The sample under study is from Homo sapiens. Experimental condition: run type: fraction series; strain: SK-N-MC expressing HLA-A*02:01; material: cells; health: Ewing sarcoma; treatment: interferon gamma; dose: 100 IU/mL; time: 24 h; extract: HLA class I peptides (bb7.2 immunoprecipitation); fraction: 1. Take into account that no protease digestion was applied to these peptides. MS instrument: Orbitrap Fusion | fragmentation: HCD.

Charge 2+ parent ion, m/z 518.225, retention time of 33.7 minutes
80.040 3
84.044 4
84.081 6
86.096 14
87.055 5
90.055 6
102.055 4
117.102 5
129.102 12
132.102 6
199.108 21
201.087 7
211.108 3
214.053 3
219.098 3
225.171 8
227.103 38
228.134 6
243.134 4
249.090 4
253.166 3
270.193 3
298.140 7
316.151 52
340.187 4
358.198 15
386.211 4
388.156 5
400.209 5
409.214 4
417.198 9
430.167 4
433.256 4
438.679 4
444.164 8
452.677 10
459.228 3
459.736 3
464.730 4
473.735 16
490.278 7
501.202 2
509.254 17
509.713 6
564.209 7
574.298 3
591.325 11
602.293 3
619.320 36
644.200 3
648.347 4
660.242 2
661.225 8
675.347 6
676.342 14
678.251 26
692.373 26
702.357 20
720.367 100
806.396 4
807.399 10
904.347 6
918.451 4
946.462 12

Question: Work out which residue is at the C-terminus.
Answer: Leucine or isoleucine, symbol L/I.

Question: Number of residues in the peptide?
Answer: It has 9 residues.

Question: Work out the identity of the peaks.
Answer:
| m/z | ion |
|---|---|
| 132.102 | y1 |
| 358.198 | y3 |
| 249.090 | b2 |
| 564.209 | b5 |
| 678.251 | b6 |
| 904.347 | b8 |
| 243.134 | y2-H2O |
| 340.187 | y3-H2O |
| 660.242 | b6-H2O |
| 661.225 | b6-NH3 |
| 509.713 | prec-NH3++ |
| 84.044 | imm(E-H2O) |
| 86.096 | imm(L/I) |
| 87.055 | imm(N) |
| 102.055 | imm(E) |

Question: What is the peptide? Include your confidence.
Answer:
#1 TM(ox)SNNNPEL (confident)
Further peaks fit a co-eluting peptide: RIYGETPEA/2 at m/z 518.26, with y1 90.055, y2 219.098, b2 270.193, y3 316.151, y4 417.198, b3 433.256, b4 490.278, b5 619.320, b6 720.367, b8 946.462